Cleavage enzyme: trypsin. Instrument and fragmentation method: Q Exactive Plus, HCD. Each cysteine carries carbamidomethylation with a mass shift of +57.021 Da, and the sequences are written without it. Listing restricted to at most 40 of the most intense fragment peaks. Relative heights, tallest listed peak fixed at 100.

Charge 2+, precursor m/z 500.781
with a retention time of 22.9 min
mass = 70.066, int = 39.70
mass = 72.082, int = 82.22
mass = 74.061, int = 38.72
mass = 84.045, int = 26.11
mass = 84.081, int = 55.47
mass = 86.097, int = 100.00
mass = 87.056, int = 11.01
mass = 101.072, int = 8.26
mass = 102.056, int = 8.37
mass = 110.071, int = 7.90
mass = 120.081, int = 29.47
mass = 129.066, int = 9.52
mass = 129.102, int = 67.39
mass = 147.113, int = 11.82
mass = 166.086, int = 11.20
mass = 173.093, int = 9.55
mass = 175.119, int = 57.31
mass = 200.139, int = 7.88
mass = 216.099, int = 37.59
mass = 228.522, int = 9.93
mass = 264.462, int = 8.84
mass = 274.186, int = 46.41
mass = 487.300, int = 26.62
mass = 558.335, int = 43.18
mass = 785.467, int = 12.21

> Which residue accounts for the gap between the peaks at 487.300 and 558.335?
The spacing comes out at 71.035. That corresponds to alanine (A), residue mass 71.037.

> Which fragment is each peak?
175.119 [y1 +R]; 274.186 [y2 +V]; 487.300 [y4 +NV]; 558.335 [y5 +A]; 785.467 [y7 +NL]; 216.099 [b2 +TN]; 74.061 [a1]; 72.082 [imm V]; 86.097 [imm L/I]; 87.056 [imm N]

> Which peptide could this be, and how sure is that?
TNNLANVVR
Confidence in the match: 0.99

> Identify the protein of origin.
M16 family peptidase (CCNA_02661, A0A0H3CB39), residues 403 to 411.

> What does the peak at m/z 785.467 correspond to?
m/z 785.467 = y7; the last 7 residues (NLANVVR), charge 1+.